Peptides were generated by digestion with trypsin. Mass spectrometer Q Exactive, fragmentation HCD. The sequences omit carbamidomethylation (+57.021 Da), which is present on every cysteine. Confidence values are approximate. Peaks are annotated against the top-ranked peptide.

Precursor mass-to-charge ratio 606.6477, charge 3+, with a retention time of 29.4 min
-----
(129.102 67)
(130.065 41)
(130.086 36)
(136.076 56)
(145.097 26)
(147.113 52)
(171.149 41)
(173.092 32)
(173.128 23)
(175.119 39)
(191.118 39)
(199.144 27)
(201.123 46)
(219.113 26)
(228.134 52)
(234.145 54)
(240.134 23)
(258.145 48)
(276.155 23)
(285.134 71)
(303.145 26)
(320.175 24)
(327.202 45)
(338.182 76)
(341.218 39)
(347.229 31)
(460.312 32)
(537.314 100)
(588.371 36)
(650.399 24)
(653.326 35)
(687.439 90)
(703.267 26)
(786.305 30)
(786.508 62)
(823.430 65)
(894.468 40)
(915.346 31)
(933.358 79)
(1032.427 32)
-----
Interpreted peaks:
  129.102 y1-H2O
  130.086 y1-NH3
  147.113 y1
  234.145 y2
  285.134 b2
  327.202 internal VVQ
  341.218 internal VQL
  347.229 y3
  460.312 y4
  588.371 y5
  687.439 y6
  703.267 b6
  786.305 b7-H2O
  786.508 y7
  915.346 b8-H2O
  933.358 b8
  1032.427 b9
Best match: FHSDTDTEVVVQLISK - 99%
PTMs: none
Calculated mass: 1816.9207 Da
Precursor mass error: +0.3 ppm
Explained intensity: 47%
Backbone bonds with an ion: 10 of 15
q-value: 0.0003
Order taken from the database: F1-H2, S3-D6, T7-E8